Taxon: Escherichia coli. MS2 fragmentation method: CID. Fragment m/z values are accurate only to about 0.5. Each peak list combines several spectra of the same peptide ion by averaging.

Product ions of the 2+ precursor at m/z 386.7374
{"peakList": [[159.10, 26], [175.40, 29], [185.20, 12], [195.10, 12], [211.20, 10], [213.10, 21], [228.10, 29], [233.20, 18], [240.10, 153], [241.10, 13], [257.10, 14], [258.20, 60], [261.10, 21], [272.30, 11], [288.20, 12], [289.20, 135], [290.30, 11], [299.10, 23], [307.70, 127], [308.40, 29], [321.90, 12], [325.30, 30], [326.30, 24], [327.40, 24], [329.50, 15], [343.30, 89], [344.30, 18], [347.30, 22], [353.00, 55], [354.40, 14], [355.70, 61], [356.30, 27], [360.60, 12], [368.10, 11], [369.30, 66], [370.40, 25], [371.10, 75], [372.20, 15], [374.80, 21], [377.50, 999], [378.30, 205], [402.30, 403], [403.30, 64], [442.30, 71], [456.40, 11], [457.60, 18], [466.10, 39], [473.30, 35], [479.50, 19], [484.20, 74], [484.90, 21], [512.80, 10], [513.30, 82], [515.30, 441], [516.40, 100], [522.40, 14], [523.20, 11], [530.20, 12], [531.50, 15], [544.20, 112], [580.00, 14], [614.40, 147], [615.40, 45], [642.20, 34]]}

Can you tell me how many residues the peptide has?
7 amino acid residues.

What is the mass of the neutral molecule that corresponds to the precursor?
By the relation M = (m/z − 1.00728) × 2, M is 771.460 Da.

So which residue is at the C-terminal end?
Arginine, R.

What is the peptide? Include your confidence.
GTVIINR
Chance of being right: 98%

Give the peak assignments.
m/z 159.10: b2
m/z 240.10: b3-18
m/z 289.20: y2
m/z 307.70: y5(2+)
m/z 343.30: a4
m/z 371.10: b4
m/z 372.20: b4 M+1
m/z 377.50: precursor-18(2+)
m/z 402.30: y3
m/z 403.30: y3 M+1
m/z 484.20: b5
m/z 515.30: y4
m/z 516.40: y4 M+1
m/z 614.40: y5
m/z 615.40: y5 M+1

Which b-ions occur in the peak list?
b2, b4 and b5.

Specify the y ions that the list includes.
y2, y3, y4 and y5.

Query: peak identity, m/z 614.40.
The annotation at m/z 614.40 is y5, which stands for the last 5 residues (VIINR), charge 1+.